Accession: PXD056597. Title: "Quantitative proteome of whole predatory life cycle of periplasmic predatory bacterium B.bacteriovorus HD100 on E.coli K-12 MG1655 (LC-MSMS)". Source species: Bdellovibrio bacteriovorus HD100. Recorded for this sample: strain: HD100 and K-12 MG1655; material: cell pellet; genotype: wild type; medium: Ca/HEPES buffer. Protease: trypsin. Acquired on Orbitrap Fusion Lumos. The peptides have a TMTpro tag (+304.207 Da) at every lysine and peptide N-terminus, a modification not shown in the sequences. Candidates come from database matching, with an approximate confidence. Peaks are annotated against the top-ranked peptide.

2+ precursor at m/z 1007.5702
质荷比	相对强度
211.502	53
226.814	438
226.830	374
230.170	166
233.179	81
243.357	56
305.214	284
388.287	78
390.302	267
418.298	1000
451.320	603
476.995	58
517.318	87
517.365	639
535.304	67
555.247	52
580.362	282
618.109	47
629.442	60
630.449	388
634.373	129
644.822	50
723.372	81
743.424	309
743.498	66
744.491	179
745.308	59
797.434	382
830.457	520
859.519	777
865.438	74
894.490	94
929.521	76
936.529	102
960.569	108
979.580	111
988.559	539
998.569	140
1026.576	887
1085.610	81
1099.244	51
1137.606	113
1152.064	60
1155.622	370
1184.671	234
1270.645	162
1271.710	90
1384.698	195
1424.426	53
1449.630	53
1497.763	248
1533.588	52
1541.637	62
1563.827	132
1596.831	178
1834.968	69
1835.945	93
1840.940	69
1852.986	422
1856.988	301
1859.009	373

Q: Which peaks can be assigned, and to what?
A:
451.32,y1
580.36,y2
743.42,y3
830.46,y4
929.52,y5
1026.58,y6
1155.62,y7
1270.65,y8
1384.70,y9
1497.76,y10
1596.83,y11
418.30,b1
517.37,b2
630.45,b3
744.49,b4
859.52,b5
988.56,b6
1085.61,b7
1184.67,b8
1271.71,b9
1563.83,b11
1137.61,y7-H2O
390.30,a1
960.57,a6
998.57,p-H2O++
305.21,cleaved tag

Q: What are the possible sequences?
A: LVLNDEPVSYEK
Chance of being right: 0.99

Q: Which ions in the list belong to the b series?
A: b1, b2, b3, b4, b5, b6, b7, b8, b9 and b11.

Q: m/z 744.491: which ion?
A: Peak at m/z 744.491, assigned b4: the first 4 residues (LVLN), charge 1+.

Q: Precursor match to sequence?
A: -1.0 ppm, based on a calculated m/z of 1007.5713.

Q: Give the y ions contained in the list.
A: y1, y2, y3, y4, y5, y6, y7, y8, y9, y10 and y11.